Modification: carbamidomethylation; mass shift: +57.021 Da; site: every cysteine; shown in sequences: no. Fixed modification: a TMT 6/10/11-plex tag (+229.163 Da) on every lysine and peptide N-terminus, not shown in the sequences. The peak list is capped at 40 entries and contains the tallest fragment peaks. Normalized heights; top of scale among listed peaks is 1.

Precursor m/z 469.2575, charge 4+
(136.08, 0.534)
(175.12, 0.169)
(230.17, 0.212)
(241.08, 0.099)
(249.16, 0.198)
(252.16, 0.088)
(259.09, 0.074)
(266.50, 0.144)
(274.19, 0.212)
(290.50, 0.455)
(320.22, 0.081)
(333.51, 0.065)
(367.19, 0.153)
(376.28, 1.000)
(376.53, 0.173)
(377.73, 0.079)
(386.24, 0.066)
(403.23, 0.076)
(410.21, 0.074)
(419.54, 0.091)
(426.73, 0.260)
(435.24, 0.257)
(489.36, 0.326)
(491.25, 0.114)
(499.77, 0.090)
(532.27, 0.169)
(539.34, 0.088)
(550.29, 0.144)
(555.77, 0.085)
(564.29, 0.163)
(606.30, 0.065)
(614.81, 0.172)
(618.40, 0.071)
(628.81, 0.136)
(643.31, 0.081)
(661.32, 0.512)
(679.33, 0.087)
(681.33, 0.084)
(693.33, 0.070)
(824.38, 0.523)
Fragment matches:
230.17 → tag ion
241.08 → EE-H2O internal
252.16 → b4+++
259.09 → EE internal
290.50 → b5+++
320.22 → b3++
333.51 → b6+++
376.28 → y1+
376.53 → b7+++
377.73 → b4++
419.54 → b8+++
426.73 → b5-NH3++
435.24 → b5++
489.36 → y2+
491.25 → b6-NH3++
499.77 → b6++
555.77 → b7-NH3++
564.29 → b7++
618.40 → y3+
628.81 → b8++
693.33 → b9++
Plausible peptides:
  RPRDDEEEELK 99%
Modifications: only the fixed ones; Elemental formula: C73[13C]8H134N20[15N]2O28; Matched intensity: 53%; Bond coverage: 8 of 10; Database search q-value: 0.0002; Protein match: Beta-catenin-like protein 1 (Ctnnbl1, Q9CWL8); Residues: 17-27; Order not shown by the fragments: R1-R3

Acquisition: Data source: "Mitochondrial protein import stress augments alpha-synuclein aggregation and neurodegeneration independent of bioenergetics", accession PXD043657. Species of origin: Mus musculus. Protease: trypsin. The measurements were made on Orbitrap Fusion Lumos.